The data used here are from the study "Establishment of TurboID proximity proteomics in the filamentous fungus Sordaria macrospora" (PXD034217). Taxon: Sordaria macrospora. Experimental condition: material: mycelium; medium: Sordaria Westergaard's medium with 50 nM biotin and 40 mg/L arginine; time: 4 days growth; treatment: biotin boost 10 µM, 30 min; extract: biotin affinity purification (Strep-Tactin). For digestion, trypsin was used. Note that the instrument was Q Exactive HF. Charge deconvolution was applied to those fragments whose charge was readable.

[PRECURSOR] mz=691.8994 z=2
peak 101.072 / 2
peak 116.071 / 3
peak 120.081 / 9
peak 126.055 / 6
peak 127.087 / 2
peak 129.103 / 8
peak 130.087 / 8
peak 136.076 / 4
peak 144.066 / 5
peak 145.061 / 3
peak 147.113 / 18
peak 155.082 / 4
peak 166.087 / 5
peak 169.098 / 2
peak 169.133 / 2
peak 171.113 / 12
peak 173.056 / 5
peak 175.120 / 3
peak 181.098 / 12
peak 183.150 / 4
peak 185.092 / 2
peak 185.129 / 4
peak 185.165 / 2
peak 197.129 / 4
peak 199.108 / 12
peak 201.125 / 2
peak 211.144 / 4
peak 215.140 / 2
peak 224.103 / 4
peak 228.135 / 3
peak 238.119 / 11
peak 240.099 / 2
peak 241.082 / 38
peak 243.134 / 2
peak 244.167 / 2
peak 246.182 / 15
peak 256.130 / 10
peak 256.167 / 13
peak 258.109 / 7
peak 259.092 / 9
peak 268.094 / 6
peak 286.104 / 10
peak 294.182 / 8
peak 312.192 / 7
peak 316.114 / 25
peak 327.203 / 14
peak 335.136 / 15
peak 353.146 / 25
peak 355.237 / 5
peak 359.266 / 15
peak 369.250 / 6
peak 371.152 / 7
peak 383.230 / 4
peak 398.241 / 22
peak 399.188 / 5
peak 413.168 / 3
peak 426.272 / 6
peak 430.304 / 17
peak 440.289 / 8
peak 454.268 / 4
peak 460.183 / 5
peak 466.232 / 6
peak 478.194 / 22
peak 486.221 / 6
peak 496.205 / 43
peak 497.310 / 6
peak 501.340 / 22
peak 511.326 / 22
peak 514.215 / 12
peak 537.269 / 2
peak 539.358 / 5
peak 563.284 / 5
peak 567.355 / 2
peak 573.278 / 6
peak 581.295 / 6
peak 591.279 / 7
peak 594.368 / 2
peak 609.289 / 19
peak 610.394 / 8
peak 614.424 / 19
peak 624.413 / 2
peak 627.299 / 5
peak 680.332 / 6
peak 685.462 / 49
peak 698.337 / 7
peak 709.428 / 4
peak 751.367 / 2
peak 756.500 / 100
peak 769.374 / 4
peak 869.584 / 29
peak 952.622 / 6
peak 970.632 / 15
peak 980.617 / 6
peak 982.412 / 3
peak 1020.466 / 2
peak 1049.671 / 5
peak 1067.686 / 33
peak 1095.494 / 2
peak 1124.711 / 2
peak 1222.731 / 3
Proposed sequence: [Acetyl]-TDGPTLAAIAALVK 99%
Mods: acetylation on the N-terminus | Monoisotopic mass: 1381.7817 Da | Precursor mass error: +1.9 ppm | Cleavages seen: 13 of 13 | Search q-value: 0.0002 | Protein's organism: Sordaria macrospora | Observed mass: 1381.784 Da
Fragment assignments: a1+ (116.071) | GP-CO internal (127.087) | y1-H2O+ (129.103) | y1-NH3+ (130.087) | b1+ (144.066) | DG-CO internal (145.061) | y1+ (147.113) | GP internal (155.082) | PT-CO internal (171.113) | DG internal (173.056) | PT-H2O internal (181.098) | LA internal (185.129) | TL-H2O internal (197.129) | PT internal (199.108) | TL internal (215.140) | GPT-H2O internal (238.119) | b2-H2O+ (241.082) | y2+ (246.182) | GPT internal (256.130) | LAA internal (256.167) | b2+ (259.092) | PTL-H2O internal (294.182) | PTL internal (312.192) | b3+ (316.114) | AAIA internal (327.203) | AALV internal (355.237) | y3+ (359.266) | LAAI internal (369.250) | PTLA internal (383.230) | b4+ (413.168) | y4+ (430.304) | PTLAA internal (454.268) | a5+ (486.221) | b5-H2O+ (496.205) | y5+ (501.340) | b5+ (514.215) | PTLAAI internal (567.355) | b6-H2O+ (609.289) | y6+ (614.424) | b6+ (627.299) | b7-H2O+ (680.332) | y7+ (685.462) | b7+ (698.337) | b8-H2O+ (751.367) | y8+ (756.500) | b8+ (769.374) | y9+ (869.584) | y10-H2O+ (952.622) | y10+ (970.632) | y11-H2O+ (1049.671) | y11+ (1067.686) | y12+ (1124.711)